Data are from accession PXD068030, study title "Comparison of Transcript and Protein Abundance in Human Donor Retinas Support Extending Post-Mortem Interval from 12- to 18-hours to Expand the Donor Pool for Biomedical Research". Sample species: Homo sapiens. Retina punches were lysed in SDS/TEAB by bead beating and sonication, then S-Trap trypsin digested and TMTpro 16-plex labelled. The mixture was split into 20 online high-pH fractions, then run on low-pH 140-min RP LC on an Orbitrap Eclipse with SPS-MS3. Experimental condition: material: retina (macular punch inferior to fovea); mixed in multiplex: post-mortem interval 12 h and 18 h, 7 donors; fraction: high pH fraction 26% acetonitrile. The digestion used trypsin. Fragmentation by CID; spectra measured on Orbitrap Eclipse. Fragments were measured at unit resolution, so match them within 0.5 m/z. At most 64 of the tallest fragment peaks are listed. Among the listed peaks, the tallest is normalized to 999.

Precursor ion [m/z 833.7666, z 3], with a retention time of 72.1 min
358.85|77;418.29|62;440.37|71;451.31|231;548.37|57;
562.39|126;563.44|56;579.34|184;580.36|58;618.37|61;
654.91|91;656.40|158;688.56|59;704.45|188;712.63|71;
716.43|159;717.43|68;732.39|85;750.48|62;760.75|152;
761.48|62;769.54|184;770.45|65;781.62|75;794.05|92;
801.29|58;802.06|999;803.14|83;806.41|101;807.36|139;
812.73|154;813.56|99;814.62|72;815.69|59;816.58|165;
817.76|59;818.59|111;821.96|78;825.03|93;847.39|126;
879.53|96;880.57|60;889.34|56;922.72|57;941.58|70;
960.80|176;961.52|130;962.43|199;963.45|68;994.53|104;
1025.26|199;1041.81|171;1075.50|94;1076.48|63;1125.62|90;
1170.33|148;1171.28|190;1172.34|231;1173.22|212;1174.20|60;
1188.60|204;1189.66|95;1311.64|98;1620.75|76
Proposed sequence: [+304.2071]-IAENN[+0.9840]DLLWMDYHQK[+304.2071]
Confidence: very likely, 90%
Alternative assignments: [+304.2071]-IAEN[+0.9840]NDLLWMDYHQK[+304.2071] - long shot, 5%
Mods: a TMTpro tag on the N-terminus, deamidation on N5 and a TMTpro tag on K15 | Molecular formula: C100[13C]14H173N23[15N]4O33S | Monoisotopic mass: 2498.2761 Da | Intensity explained: 57% | Bond coverage: 13 of 14 | Observed mass: 2498.278 Da | Order taken from the database: A2-E3
Assigned peaks, assuming the first: 451.31 = y1, 579.34 = y2, 716.43 = y3, 358.85 = y3²⁺, 879.53 = y4, 440.37 = y4²⁺, 994.53 = y5, 1125.62 = y6, 1311.64 = y7, 656.40 = y7²⁺, 769.54 = y9²⁺, 941.58 = y12²⁺, 1041.81 = y14²⁺, 418.29 = b1, 618.37 = b3, 732.39 = b4, 847.39 = b5, 962.43 = b6, 1075.50 = b7, 1188.60 = b8, 1620.75 = b11, 960.80 = b13²⁺, 1025.26 = b14²⁺, 562.39 = y2-NH3, 802.06 = b11-H2O²⁺, 580.36 = y2 iso1, 717.43 = y3 iso1, 880.57 = y4 iso1, 963.45 = b6 iso1, 1076.48 = b7 iso1, 1189.66 = b8 iso1